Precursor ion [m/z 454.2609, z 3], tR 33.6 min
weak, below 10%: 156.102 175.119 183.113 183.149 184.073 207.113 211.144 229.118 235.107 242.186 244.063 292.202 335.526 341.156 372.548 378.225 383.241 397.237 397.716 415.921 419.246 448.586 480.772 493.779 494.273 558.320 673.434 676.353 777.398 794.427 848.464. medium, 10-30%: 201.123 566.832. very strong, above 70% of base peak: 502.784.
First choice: DIKPLTSFRQR [99%]
Molecular formula: C60H101N19O17 | Calculated mass: 1359.7623 Da | Intensity explained: 91% | Protein match: Delta(14)-sterol reductase LBR (LBR, Q14739) | Residues: 53-63 | Order not fixed by the main ion series: P4-L5, T6-Q10
Annotated peaks: 175.119 y1 | 183.149 int. PL-CO | 201.123 a2 | 207.113 int. SF-CO | 211.144 int. PL | 229.118 b2 | 235.107 int. SF | 242.186 int. IK | 335.526 y8+++ | 378.225 y9+++ | 397.716 y6++ | 415.921 y10+++ | 448.586 prec-NH3+++ | 493.779 y8-H2O++ | 494.273 y8-NH3++ | 502.784 y8++ | 558.320 y9-NH3++ | 566.832 y9++ | 676.353 y5-NH3 | 777.398 y6-NH3 | 794.427 y6

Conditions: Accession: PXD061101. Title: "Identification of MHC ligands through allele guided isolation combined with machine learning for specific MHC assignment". Species of origin: Homo sapiens. The study tests how the acetonitrile concentration used to elute MHC class I ligands from C18 cartridges changes which ligands are recovered, including modified peptides and allele-specific ligands. Immunoprecipitated MHC eluates from one cell line lysate were split and eluted with 5%, 20%, 35%, 50% acetonitrile or a sequential mix. The data also support a new MHC class I ligand prediction algorithm. Enzyme: none (no digestion step). Instrument: Q Exactive, HCD.